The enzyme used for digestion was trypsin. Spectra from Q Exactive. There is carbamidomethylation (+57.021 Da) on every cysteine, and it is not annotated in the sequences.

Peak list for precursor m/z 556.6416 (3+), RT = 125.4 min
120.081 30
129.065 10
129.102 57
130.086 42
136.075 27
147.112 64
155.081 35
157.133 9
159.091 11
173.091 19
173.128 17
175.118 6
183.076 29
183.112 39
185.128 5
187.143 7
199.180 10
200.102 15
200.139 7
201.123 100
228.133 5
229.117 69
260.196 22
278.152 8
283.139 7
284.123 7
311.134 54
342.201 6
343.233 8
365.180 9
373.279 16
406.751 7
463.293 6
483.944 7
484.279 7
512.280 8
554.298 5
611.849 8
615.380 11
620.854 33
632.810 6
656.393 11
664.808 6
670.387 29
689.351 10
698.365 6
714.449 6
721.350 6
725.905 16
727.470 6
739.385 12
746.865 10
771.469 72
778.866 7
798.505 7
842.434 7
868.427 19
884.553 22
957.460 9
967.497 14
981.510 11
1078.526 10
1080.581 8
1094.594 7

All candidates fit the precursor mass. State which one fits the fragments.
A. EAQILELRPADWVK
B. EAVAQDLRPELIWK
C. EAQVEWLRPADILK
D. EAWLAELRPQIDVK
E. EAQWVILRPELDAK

C: EAQVEWLRPADILK. Matched b and y ions: 2 for A, 1 for B, 9 for C, 1 for D and 2 for E.

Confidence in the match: 99%
Fragment annotation: 129.102 y1-H2O; 130.086 y1-NH3; 147.112 y1; 159.091 immonium W; 173.091 a2; 183.076 b2-H2O; 187.143 y3++; 260.196 y2; 284.123 internal-PAD; 311.134 b3-H2O; 342.201 internal-DIL; 373.279 y3; 406.751 y7++; 463.293 y8++; 611.849 y10-H2O++; 620.854 y10++; 656.393 y6; 670.387 y11++; 725.905 y12-NH3++